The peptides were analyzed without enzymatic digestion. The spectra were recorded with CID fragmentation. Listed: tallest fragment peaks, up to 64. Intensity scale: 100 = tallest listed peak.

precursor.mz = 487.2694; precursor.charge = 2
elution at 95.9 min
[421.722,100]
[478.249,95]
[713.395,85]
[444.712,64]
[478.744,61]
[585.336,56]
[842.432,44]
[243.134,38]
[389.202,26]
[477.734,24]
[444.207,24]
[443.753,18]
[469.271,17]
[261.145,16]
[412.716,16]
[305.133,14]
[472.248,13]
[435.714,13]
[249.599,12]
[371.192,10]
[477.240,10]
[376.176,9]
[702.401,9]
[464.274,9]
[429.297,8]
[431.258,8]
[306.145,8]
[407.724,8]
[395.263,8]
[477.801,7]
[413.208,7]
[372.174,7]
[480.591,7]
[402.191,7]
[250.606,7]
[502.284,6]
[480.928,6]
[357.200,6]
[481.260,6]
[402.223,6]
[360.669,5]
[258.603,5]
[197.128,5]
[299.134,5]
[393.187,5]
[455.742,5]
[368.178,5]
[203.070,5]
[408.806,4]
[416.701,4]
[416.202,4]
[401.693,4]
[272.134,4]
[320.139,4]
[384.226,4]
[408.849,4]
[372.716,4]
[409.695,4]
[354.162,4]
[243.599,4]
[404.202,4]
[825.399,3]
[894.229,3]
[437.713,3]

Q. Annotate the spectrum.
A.
ion	m/z
y2	261.145
y3	389.202
y4	502.284
y6	702.401
b2	272.134
b4	472.248
b5	585.336
b6	713.395
b6++	357.200
b7	842.432
b7++	421.722
y2-H2O	243.134
y3-H2O	371.192
y3-NH3	372.174
b7-NH3	825.399
b7-H2O++	412.716
b7-NH3++	413.208

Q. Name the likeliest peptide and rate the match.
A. DRVTIQEL [0.95]

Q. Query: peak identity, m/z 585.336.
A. m/z: 585.336 | Ion: b5 | Description: the first 5 residues (DRVTI), charge 1+

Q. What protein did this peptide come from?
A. Beclin-1 (BECN1, Q14457), residues 35 to 42.

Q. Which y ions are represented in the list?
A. y2, y3, y4 and y6.

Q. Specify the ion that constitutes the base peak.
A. It is b7++ at m/z 421.722: the first 7 residues (DRVTIQE), charge 2+.